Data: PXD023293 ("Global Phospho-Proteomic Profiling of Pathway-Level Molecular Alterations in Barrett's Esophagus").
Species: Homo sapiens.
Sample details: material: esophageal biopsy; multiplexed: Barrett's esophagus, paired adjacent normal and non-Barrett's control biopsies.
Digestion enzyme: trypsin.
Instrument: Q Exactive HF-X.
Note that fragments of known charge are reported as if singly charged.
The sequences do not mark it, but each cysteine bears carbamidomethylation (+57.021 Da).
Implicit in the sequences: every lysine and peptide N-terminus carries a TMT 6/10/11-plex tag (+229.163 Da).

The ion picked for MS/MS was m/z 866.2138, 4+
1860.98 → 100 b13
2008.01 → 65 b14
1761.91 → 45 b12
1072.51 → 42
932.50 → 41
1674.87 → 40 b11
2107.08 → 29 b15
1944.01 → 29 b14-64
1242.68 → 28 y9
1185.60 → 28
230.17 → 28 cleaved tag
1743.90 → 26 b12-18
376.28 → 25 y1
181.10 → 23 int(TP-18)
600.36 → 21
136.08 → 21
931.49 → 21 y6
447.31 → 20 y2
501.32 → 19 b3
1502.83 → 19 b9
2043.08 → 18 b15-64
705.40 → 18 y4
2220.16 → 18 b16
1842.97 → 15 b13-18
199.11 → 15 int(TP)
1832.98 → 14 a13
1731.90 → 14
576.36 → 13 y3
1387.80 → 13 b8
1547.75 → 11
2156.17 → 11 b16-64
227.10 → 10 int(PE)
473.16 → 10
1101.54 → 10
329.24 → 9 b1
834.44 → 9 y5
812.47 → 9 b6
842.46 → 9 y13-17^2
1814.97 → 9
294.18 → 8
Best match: VATPVDW[Dioxidation]KDGDSVM[Oxidation]VLPTIPEEEAK
Assignment confidence: 0.90
Precursor error: +0.1 ppm
Matched intensity: 76%
Backbone bonds with an ion: 17 of 24
From protein: Peroxiredoxin-6 (PRDX6, P30041)
Protein's organism: Homo sapiens
Precursor neutral mass: 3460.826 Da
Order taken from the database: A2-T3, P4-D6, W7-K8, G10-D11, P17-I19